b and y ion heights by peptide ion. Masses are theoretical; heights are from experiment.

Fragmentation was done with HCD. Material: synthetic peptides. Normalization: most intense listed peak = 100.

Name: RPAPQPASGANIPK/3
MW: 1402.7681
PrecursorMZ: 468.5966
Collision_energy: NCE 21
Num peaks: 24
147.113 1 y1+
211.629 5 b4++
244.166 9 y2+
254.161 28 b2+
275.658 30 b5++
324.185 38 b6++
325.198 13 b3+
343.695 7 y7++
359.703 18 b7++
403.219 8 b8++
422.251 4 b4+
427.740 77 y9++
471.293 2 y4+
524.270 2 b11++
540.296 1 y11++
542.330 3 y5+
550.310 100 b5+
575.814 3 y12++
580.812 7 b12++
599.351 19 y6+
686.383 75 y7+
718.399 4 b7+
757.420 11 y8+
854.473 44 y9+

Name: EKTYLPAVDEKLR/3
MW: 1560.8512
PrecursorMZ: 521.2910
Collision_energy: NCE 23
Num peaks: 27
175.119 3 y1+
208.653 3 y3++
258.145 11 b2+
273.174 15 y4++
288.203 3 y2+
330.687 9 y5++
359.193 7 b3+
366.700 4 b6++
380.222 10 y6++
402.219 3 b7++
415.740 2 y7++
416.298 5 y3+
451.753 2 b8++
464.267 100 y8++
520.809 41 y9++
522.256 2 b4+
545.341 9 y4+
602.340 28 y10++
635.340 6 b5+
652.864 95 y11++
660.367 24 y5+
759.436 9 y6+
803.430 7 b7+
830.473 6 y7+
927.526 20 y8+
1017.525 2 b9+
1040.610 1 y9+

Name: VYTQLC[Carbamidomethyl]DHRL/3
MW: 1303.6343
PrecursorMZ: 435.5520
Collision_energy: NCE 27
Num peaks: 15
132.102 10 y1+
213.135 2 y3++
263.139 12 b2+
288.203 6 y2+
350.663 4 y5++
407.205 13 y6++
425.262 34 y3+
471.235 14 y7++
521.759 100 y8++
540.289 13 y4+
603.290 63 y9++
700.320 38 y5+
813.404 44 y6+
941.462 9 y7+
1042.510 1 y8+

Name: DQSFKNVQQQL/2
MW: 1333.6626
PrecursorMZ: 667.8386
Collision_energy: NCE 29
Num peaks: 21
132.102 10 y1+
244.093 100 b2+
260.160 33 y2+
331.125 22 b3+
388.219 12 y3+
410.203 5 b7++
474.233 14 b8++
478.193 5 b4+
516.278 6 y4+
538.262 19 b9++
602.291 13 b10++
606.288 4 b5+
615.346 2 y5+
720.331 13 b6+
729.389 2 y6+
819.400 31 b7+
857.484 9 y7+
947.458 29 b8+
1004.552 5 y8+
1075.517 17 b9+
1091.584 15 y9+

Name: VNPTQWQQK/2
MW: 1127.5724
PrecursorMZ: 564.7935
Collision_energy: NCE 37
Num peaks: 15
147.113 29 y1+
214.119 89 b2+
275.171 43 y2+
359.188 2 y5++
403.230 35 y3+
409.711 4 y6++
412.219 2 b4+
458.238 65 y7++
515.259 1 y8++
589.309 100 y4+
717.368 50 y5+
726.357 1 b6+
818.416 83 y6+
915.468 87 y7+
1029.511 3 y8+

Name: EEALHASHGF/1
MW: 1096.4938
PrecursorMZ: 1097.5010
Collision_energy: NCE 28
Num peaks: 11
360.167 18 y3+
447.199 24 y4+
518.236 40 y5+
580.273 65 b5+
651.310 100 b6+
655.295 58 y6+
738.342 91 b7+
768.379 19 y7+
839.416 17 y8+
875.401 60 b8+
932.422 43 b9+

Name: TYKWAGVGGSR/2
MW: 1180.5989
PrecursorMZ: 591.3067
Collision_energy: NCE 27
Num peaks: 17
175.119 2 y1+
265.118 11 b2+
319.172 2 y3+
376.194 10 y4+
393.213 10 b3+
432.224 1 b8++
459.251 85 y9++
475.262 4 y5+
532.284 35 y6+
540.783 10 y10++
579.293 22 b4+
603.321 66 y7+
650.330 11 b5+
707.351 2 b6+
789.400 100 y8+
806.420 3 b7+
917.495 26 y9+

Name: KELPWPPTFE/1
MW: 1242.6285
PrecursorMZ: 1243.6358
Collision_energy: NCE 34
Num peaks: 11
371.229 3 b3+
468.282 4 b4+
493.229 7 y4+
590.282 100 y5+
654.361 11 b5+
751.414 3 b6+
776.361 2 y6+
873.414 4 y7+
949.514 2 b8+
986.498 2 y8+
1096.583 2 b9+

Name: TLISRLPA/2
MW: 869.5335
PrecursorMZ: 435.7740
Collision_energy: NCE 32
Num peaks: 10
187.108 11 y2+
215.139 18 b2+
300.192 1 y3+
328.708 1 y6++
456.293 3 y4+
543.325 40 y5+
571.356 5 b5+
656.409 100 y6+
684.440 2 b6+
769.493 5 y7+

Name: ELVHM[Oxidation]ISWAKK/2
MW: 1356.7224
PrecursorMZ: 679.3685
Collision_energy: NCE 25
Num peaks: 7
147.113 50 y1+
243.134 50 b2+
508.771 100 y8++
558.305 75 y9++
879.476 25 y7+
1016.535 50 y8+
1083.529 50 b9+

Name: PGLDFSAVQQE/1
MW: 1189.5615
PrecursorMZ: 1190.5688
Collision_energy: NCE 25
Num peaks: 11
148.060 7 y1+
268.166 16 b3+
276.119 14 y2+
383.193 90 b4+
404.178 33 y3+
530.261 51 b5+
617.293 29 b6+
688.330 71 b7+
787.398 100 b8+
808.384 14 y7+
915.457 45 b9+

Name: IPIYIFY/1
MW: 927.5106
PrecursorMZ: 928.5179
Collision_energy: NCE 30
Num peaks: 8
211.144 52 b2+
324.228 29 b3+
329.150 22 y2+
487.292 100 b4+
600.376 19 b5+
605.297 1 y4+
747.444 4 b6+
815.434 4 y6+